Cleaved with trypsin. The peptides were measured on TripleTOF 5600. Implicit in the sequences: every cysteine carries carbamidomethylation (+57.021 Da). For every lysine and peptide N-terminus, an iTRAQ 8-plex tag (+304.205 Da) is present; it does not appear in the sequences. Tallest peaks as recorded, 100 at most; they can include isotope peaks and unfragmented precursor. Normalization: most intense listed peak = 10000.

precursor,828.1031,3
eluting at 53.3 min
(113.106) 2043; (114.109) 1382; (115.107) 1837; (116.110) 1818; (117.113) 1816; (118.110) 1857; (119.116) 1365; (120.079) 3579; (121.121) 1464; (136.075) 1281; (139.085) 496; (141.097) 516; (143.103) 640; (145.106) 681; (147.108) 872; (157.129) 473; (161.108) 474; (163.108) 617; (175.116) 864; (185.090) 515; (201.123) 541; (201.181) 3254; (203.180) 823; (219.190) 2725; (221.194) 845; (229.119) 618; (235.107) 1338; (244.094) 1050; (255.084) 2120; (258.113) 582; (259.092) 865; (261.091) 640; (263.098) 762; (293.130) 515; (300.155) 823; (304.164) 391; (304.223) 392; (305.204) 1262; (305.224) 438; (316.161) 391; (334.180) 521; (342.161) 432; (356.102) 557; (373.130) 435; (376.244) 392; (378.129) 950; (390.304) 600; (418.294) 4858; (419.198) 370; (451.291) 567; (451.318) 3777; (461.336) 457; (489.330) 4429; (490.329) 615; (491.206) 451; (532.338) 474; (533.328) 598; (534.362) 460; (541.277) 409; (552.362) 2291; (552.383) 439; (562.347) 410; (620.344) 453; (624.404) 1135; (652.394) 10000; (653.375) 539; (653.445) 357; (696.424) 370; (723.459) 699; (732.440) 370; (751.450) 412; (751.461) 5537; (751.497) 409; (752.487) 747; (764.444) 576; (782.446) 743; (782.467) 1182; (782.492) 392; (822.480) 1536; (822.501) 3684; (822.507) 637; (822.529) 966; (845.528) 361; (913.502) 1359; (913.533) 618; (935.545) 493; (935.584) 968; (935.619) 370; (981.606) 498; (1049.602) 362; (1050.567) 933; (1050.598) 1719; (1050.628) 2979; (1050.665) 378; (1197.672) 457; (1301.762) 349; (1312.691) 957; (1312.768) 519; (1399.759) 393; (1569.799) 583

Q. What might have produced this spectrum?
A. LAYVALDFDQEMETTK [almost certain, 99%]

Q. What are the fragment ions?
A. 451.32: y1; 552.36: y2; 782.45: y4; 913.50: y5; 418.29: b1; 489.33: b2; 652.39: b3; 751.46: b4; 822.50: b5; 935.58: b6; 1050.60: b7; 1197.67: b8; 1312.69: b9; 1569.80: b11; 534.36: y2-H2O; 764.44: y4-H2O; 390.30: a1; 461.34: a2; 624.40: a3; 235.11: int(AY); 244.09: int(DQ); 300.16: int(ALD); 378.13: int(DFD); 136.08: imm. Y; 113.11: tag reporter; 114.11: tag reporter; 115.11: tag reporter; 116.11: tag reporter; 117.11: tag reporter; 118.11: tag reporter; 119.12: tag reporter; 121.12: tag reporter; 490.33: b2 isotope

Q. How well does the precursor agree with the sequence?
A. From the calculated m/z, 828.1047, an error of -1.9 ppm follows.